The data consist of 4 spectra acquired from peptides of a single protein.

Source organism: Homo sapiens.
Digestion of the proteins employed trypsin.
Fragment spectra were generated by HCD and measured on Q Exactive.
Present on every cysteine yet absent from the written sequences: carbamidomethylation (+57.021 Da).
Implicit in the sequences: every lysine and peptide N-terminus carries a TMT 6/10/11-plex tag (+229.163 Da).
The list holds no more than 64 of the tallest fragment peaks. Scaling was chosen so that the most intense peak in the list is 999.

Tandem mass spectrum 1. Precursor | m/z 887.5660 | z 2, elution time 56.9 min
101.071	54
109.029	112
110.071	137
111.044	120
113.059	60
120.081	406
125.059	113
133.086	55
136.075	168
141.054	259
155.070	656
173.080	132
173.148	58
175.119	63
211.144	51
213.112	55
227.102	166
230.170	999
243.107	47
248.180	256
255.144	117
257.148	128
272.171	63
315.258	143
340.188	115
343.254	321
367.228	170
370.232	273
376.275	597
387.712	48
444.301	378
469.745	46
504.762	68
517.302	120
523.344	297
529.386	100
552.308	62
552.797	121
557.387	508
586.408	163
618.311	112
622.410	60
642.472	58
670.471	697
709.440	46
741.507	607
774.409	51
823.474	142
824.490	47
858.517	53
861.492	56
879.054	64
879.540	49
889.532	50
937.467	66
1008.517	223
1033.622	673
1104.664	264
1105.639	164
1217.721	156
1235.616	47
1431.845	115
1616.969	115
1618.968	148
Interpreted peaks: y(1) 376.275, y(2) 523.344, y(3) 622.410, y(4) 709.440, y(7) 1033.622, y(8) 1104.664, b(1) 343.254, b(2) 444.301, b(3) 557.387, b(4) 670.471, b(5) 741.507, a(1) 315.258, a(3) 529.386, a(4) 642.472, precursor-NH3++ 879.054, PL internal 211.144, imm(F) 120.081, tag ion 230.170
Sequence: LTLLAPLNSVFK - very high, 99%

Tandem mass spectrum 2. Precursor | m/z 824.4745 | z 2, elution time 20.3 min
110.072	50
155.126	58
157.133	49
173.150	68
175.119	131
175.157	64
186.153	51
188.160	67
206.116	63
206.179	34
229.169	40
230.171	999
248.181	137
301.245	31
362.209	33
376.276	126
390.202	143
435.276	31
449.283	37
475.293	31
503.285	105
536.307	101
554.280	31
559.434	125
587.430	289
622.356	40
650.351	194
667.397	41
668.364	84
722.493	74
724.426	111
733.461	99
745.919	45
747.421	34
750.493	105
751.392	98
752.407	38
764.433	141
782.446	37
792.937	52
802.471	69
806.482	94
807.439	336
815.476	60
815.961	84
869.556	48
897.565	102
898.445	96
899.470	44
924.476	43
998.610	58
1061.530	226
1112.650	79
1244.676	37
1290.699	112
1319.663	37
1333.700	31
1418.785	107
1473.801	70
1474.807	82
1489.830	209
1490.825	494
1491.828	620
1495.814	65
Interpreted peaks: y(1) 376.276, y(2) 536.307, y(3) 650.351, y(4) 751.392, y(6) 1061.530, b(1) 587.430, b(2) 750.493, b(3) 897.565, b(4) 998.610, b(5) 1112.650, b(2)-NH3 733.461, a(1) 559.434, a(2) 722.493, precursor-H2O++ 815.476, precursor-NH3++ 815.961, tag ion 230.171
Sequence: KYFTNCK - high, 90%

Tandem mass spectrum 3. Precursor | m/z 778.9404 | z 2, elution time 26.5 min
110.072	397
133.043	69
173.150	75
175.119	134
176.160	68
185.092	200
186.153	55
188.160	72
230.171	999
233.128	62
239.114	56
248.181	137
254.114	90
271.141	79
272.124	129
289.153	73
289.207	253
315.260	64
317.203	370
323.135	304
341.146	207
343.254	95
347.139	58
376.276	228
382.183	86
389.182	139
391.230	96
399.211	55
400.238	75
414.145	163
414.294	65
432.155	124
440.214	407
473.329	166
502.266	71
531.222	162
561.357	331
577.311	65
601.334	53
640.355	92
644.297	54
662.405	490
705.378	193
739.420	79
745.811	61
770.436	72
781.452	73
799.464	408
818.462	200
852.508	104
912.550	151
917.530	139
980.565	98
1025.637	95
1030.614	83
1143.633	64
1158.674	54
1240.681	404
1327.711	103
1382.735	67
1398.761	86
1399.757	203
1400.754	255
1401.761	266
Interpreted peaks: y(1) 175.119, y(3) 399.211, y(5) 640.355, y(6) 739.420, y(7) 852.508, y(8) 980.565, y(9) 1143.633, y(10) 1240.681, b(1) 317.203, b(4) 705.378, b(5) 818.462, b(6) 917.530, b(7) 1030.614, b(8) 1158.674, y(3)-NH3 382.183, a(1) 289.207, precursor-NH3++ 770.436, PYQ internal 389.182, PYQL internal 502.266, PYQLV internal 601.334, imm(H) 110.072, tag ion 230.171
Sequence: SPYQLVLQHSR - very high, 99%

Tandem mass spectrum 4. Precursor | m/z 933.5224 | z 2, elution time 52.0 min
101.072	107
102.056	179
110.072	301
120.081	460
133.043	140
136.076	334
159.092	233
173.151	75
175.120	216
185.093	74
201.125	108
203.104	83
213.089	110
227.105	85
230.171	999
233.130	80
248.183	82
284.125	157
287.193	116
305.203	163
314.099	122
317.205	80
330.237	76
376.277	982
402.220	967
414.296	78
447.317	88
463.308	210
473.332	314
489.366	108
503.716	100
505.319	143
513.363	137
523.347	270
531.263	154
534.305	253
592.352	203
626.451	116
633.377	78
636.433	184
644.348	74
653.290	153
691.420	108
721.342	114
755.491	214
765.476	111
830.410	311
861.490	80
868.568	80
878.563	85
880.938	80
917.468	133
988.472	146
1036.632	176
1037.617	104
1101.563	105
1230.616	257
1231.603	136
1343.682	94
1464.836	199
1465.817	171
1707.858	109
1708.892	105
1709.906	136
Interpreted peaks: y(1) 376.277, y(2) 523.347, y(3) 636.433, y(4) 765.476, y(5) 878.563, y(7) 1036.632, y(11) 1464.836, b(1) 287.193, b(2) 402.220, b(3) 531.263, b(4) 644.348, b(6) 830.410, b(8) 988.472, b(9) 1101.563, b(10) 1230.616, b(11) 1343.682, imm(E) 102.056, imm(F) 120.081, tag ion 230.171
Sequence: GDELADSALEIFK - very high, 99%

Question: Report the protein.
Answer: Transforming growth factor-beta-induced protein ig-h3 (TGFBI, Q15582).

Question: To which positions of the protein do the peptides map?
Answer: SPYQLVLQHSR (28-38), KYFTNCK (60-66), LTLLAPLNSVFK (410-421), GDELADSALEIFK (643-655).

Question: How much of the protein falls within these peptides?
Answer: 6% (43 of 683 residues).